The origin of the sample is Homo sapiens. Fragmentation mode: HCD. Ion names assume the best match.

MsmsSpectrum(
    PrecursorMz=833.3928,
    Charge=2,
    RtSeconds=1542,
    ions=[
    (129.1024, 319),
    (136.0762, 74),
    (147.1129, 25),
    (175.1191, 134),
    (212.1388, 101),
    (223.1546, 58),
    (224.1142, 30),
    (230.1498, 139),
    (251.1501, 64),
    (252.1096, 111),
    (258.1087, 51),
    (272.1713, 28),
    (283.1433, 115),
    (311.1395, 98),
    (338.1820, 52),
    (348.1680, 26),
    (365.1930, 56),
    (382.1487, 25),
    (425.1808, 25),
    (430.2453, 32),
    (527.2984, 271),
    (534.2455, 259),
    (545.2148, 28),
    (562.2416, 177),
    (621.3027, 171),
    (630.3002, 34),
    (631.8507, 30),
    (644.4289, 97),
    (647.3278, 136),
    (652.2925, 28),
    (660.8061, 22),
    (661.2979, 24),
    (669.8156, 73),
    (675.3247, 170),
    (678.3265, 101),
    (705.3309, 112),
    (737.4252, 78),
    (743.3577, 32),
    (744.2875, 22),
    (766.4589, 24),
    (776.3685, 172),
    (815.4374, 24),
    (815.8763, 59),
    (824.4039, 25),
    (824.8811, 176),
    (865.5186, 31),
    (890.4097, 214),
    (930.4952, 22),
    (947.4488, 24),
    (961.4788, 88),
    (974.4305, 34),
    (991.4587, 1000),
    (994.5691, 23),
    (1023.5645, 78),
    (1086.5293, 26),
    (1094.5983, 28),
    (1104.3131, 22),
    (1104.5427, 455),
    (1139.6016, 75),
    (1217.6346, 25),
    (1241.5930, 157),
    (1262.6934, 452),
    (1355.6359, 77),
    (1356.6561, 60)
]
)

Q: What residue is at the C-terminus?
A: Arginine, i.e. R.

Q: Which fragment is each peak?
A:
imm(Y) 136.0762
y1 175.1191
internal HI-CO 223.1546
internal NH-CO 224.1142
internal HI 251.1501
internal NH 252.1096
a2 283.1433
b2 311.1395
internal NHI 365.1930
b3 425.1808
a4 534.2455
b4-NH3 545.2148
b4 562.2416
y10++ 621.3027
a5 647.3278
y11-NH3++ 669.8156
b5 675.3247
y11++ 678.3265
y5 705.3309
b6 776.3685
precursor-NH3++ 824.8811
b7 890.4097
y8-NH3 974.4305
y8 991.4587
y9-H2O 1086.5293
y9 1104.5427
y10 1241.5930
y11 1355.6359

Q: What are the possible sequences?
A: YFNHITNASQWER
Confidence: confident, 99%

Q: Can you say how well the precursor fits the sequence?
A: With a calculated m/z of 833.3921, the error comes to +0.9 ppm.